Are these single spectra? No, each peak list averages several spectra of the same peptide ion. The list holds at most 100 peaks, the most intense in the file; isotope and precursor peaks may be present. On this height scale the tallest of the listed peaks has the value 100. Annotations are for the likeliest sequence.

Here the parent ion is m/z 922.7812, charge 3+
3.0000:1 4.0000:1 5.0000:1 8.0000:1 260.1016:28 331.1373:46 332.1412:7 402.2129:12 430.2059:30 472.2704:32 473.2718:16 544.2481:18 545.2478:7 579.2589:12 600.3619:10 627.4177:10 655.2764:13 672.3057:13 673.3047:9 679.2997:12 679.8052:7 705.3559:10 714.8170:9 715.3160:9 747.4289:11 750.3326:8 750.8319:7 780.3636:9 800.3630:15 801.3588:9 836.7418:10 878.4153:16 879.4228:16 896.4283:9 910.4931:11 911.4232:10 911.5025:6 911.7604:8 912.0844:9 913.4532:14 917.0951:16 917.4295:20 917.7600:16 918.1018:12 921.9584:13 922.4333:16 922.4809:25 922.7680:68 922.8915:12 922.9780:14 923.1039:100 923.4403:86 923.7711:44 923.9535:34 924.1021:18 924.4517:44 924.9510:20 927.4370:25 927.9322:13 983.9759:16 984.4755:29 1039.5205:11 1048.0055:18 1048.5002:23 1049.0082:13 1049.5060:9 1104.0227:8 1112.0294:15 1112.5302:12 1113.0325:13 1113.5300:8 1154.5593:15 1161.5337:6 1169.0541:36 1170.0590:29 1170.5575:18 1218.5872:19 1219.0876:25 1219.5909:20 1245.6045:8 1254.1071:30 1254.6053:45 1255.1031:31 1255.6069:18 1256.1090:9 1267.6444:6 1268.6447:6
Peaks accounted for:
472.2704 → y4
600.3619 → y5
747.4289 → y6
910.4931 → y7
1039.5205 → y8
1154.5593 → y9
1267.6444 → y10
705.3559 → y12++
927.4370 → y16++
983.9759 → y17++
1048.0055 → y18++
1112.0294 → y19++
1169.0541 → y20++
1218.5872 → y21++
1254.1071 → y22++
260.1016 → b2
331.1373 → b3
430.2059 → b4
544.2481 → b5
672.3057 → b6
800.3630 → b7
913.4532 → b8
1245.6045 → y22-NH3++
655.2764 → b6-NH3
896.4283 → b8-NH3
402.2129 → a4
917.0951 → p-NH3+++
922.7680 → p+++
332.1412 → b3 13C
473.2718 → y4 13C
545.2478 → b5 13C
673.3047 → b6 13C
801.3588 → b7 13C
911.5025 → y7 13C
917.4295 → p-NH3+++ 13C
917.7600 → p-NH3+++ 13C2
918.1018 → p-NH3+++ 13C3
923.1039 → p+++ 13C
923.4403 → p+++ 13C2
923.7711 → p+++ 13C3
927.9322 → y16++ 13C
984.4755 → y17++ 13C
1048.5002 → y18++ 13C
1049.0082 → y18++ 13C2
1049.5060 → y18++ 13C3
1112.5302 → y19++ 13C
1113.0325 → y19++ 13C2
1113.5300 → y19++ 13C3
1219.0876 → y21++ 13C
1219.5909 → y21++ 13C2
1254.6053 → y22++ 13C
1255.1031 → y22++ 13C2
1255.6069 → y22++ 13C3
1268.6447 → y10 13C
Proposed peptide: MQAVNQQLDEAEAAIDEYFKPIDK - very strong, 99%
Elemental formula: C121H188N30O42S
Calculated monoisotopic mass: 2765.3218 Da
Matched intensity: 73%
Bond coverage: 15 of 23

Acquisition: Source organism: Zea mays. MS/MS fragmentation: CID.